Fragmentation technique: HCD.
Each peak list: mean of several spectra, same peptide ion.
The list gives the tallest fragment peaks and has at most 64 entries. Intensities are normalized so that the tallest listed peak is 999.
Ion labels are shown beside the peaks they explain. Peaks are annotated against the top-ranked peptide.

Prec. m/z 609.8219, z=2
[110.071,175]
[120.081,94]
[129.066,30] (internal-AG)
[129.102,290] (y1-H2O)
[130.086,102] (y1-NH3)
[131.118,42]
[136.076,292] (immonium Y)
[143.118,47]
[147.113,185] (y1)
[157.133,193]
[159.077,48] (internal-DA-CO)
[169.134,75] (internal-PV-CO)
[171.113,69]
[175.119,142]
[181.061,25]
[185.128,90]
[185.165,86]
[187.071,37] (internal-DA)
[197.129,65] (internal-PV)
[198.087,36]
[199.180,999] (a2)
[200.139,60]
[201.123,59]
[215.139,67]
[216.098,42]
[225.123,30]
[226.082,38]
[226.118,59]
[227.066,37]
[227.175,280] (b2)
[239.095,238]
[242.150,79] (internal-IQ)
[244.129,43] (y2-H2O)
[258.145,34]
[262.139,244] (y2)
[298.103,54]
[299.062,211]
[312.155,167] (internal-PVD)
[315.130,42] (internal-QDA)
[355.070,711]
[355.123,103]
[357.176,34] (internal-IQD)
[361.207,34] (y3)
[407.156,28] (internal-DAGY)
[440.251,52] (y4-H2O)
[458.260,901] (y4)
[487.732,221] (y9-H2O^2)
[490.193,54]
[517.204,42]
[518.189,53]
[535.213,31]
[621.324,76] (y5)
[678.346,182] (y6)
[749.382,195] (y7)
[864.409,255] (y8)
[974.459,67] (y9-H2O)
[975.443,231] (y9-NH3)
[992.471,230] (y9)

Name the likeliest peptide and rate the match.
LIQDAGYPVDK
Match confidence: very strong

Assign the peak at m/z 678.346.
Identity of m/z 678.346: y6 - the last 6 residues (GYPVDK), charge 1+.

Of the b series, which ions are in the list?
b2.

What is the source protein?
Universal stress protein C (uspC, P46888), residues 72 to 82.